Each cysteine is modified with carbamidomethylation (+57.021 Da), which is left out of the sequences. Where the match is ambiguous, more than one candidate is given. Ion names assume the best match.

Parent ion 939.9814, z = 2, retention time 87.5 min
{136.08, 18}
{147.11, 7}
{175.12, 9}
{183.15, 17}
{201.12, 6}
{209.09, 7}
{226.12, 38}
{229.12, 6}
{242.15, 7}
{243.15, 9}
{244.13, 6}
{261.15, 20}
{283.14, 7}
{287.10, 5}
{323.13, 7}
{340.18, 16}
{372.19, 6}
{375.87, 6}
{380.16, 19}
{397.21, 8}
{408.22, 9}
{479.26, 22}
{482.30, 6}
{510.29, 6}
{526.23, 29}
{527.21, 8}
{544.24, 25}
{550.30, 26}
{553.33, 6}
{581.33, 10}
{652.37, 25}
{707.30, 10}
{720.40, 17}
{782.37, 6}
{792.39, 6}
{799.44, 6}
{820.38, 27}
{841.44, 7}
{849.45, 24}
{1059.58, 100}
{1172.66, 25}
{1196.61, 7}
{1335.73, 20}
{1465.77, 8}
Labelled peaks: 147.11 -> y1 +K, 261.15 -> y2 +N, 408.22 -> y3 +F, 479.26 -> y4 +A, 550.30 -> y5 +A, 720.40 -> y7 +GL, 849.45 -> y8 +E, 1059.58 -> y10 +PI, 1172.66 -> y11 +L, 1335.73 -> y12 +Y, 287.10 -> b3 +GDN, 544.24 -> b5 +KE, 707.30 -> b6 +Y, 820.38 -> b7 +L, 243.15 -> y2-H2O, 244.13 -> y2-NH3, 526.23 -> b5-H2O, 527.21 -> b5-NH3, 792.39 -> a7, 242.15 -> internal GLA, 340.18 -> internal PIE, 372.19 -> internal NKE, 397.21 -> internal PIEG, 510.29 -> internal PIEGL, 581.33 -> internal PIEGLA, 136.08 -> immonium Y
ID: GDNKEYLPIEGLAAFNK
Confidence: confident
Modified residues: none | Precursor error: -2.2 ppm | Explained intensity: 71% | Bonds covered: 11 of 16 | Measured neutral mass: 1877.948 Da | Residues the ladder does not order: G1-N3, K4-E5, P8-I9, G11-L12

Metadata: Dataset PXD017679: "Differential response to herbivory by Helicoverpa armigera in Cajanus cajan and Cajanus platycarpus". Sample from Cajanus cajan. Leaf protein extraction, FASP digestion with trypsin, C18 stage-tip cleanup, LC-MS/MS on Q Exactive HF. The proteins were cleaved with trypsin. Instrument used: Q Exactive HF.